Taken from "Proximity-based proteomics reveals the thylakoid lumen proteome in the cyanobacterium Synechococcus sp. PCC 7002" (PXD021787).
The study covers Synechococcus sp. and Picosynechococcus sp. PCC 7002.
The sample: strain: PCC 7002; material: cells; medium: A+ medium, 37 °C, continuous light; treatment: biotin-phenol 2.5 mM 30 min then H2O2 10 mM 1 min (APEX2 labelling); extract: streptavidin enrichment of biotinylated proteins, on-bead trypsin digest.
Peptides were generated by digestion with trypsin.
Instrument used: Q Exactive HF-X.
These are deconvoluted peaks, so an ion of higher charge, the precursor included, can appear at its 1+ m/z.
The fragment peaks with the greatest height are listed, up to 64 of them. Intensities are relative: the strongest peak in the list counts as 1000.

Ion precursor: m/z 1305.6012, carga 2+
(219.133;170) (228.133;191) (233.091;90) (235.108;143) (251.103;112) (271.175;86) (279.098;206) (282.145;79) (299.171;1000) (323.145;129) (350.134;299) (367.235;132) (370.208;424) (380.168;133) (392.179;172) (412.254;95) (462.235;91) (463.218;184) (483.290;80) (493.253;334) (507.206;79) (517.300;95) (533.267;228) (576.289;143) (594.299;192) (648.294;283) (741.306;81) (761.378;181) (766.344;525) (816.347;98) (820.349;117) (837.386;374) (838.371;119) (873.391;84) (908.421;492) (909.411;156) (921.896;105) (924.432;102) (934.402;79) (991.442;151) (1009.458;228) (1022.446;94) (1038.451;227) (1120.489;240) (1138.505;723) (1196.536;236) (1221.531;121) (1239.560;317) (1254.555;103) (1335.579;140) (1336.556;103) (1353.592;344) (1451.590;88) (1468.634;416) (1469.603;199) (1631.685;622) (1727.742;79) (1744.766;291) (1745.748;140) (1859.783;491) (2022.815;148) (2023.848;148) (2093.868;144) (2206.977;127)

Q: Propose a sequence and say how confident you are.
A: ANHGLTGDAATETNN(deam)YIDYAINALS
Estimated probability: 95%

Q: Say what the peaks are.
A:
* 219.133 = y2
* 228.133 = IN internal
* 235.108 = YA internal
* 251.103 = N(deam)Y-CO internal
* 279.098 = N(deam)Y internal
* 299.171 = AIN internal
* 323.145 = b3
* 350.134 = DYA internal
* 370.208 = AINA internal
* 380.168 = b4
* 392.179 = N(deam)YI internal
* 412.254 = INAL internal
* 462.235 = YAIN internal
* 463.218 = IDYA internal
* 493.253 = b5
* 507.206 = N(deam)YID internal
* 517.300 = y5
* 576.289 = b6-H2O
* 594.299 = b6
* 766.344 = b8
* 816.347 = b16^2+
* 820.349 = b9-NH3
* 837.386 = b9
* 908.421 = b10
* 921.896 = b18-NH3^2+
* 991.442 = b11-H2O
* 1009.458 = b11
* 1038.451 = b20-H2O^2+
* 1120.489 = b12-H2O
* 1138.505 = b12
* 1196.536 = b23^2+
* 1221.531 = b13-H2O
* 1239.560 = b13
* 1335.579 = b14-H2O
* 1336.556 = b14-NH3
* 1353.592 = b14
* 1451.590 = b15-NH3
* 1468.634 = b15
* 1631.685 = b16
* 1727.742 = b17-NH3
* 1744.766 = b17
* 1859.783 = b18
* 2093.868 = b20
* 2206.977 = b21